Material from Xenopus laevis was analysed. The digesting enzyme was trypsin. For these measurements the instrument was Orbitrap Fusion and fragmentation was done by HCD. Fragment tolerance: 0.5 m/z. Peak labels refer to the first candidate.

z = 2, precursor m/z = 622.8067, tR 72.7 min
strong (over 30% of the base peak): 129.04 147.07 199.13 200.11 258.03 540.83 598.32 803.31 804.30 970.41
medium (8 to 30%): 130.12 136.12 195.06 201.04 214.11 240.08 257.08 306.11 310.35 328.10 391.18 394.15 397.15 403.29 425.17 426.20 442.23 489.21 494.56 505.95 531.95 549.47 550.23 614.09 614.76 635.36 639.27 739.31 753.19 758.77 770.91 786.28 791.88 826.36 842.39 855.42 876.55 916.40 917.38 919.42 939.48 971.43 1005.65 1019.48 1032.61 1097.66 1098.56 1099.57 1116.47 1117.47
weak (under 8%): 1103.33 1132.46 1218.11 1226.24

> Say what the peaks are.
y1-H2O at 129.04 | y1 at 147.07 | y2-H2O at 257.08 | y2-NH3 at 258.03 | b3 at 328.10 | y3 at 403.29 | b4-NH3 at 425.17 | b4 at 442.23 | y5 at 635.36 | b7 at 739.31 | y7-NH3 at 786.28 | y7 at 803.31 | b8 at 842.39 | y8 at 917.38 | b9 at 970.41 | b9 isotope at 971.43 | y10 at 1116.47 | y10 isotope at 1117.47

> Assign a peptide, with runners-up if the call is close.
KAQNPAECKQQ
Est. probability: 99%
Also possible: none

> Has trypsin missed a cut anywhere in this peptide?
Missed cleavages: 2; C-terminal to K1 and K9.

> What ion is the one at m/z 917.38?
At m/z 917.38 the ion is y8, which denotes the last 8 residues (NPAECKQQ), charge 1+.